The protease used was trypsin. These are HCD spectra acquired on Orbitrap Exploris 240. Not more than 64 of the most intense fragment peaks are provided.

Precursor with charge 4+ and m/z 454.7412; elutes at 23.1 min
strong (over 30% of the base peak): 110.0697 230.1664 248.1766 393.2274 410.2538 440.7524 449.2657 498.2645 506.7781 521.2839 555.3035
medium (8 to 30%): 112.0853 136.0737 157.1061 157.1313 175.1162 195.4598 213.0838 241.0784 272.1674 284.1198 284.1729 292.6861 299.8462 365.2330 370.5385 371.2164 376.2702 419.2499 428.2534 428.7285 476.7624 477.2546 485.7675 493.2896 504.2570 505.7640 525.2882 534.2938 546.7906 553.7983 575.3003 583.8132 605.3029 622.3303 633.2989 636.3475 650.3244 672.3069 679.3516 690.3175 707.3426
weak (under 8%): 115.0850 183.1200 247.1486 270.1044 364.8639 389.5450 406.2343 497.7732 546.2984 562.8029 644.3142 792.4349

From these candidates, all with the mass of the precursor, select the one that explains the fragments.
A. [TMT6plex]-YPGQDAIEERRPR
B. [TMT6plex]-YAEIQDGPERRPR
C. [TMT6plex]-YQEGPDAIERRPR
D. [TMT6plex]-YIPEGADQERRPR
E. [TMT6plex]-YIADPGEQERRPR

The answer is C. Compare the matched b and y ions: 5 for A, 5 for B, 15 for C, 5 for D and 7 for E.

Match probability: 0.99
Ions assigned: 175.1162 is y1, 272.1674 is y2, 292.6861 is y4(2+), 195.4598 is y4(3+), 449.2657 is y7(2+), 299.8462 is y7(3+), 506.7781 is y8(2+), 555.3035 is y9(2+), 370.5385 is y9(3+), 583.8132 is y10(2+), 389.5450 is y10(3+), 393.2274 is b1, 521.2839 is b2, 650.3244 is b3, 707.3426 is b4, 157.1061 is y1-18, 410.2538 is y3-18, 284.1729 is y4-17(2+), 440.7524 is y7-17(2+), 497.7732 is y8-18(2+), 498.2645 is y8-17(2+), 546.2984 is y9-18(2+), 546.7906 is y9-17(2+), 575.3003 is y10-17(2+), 504.2570 is b2-17, 633.2989 is b3-17, 690.3175 is b4-17, 365.2330 is a1, 493.2896 is a2, 622.3303 is a3, 679.3516 is a4, 213.0838 is int(PD), 270.1044 is int(GPD), 284.1198 is int(EGP), 112.0853 is imm R-17, 136.0737 is imm Y, 230.1664 is whole tag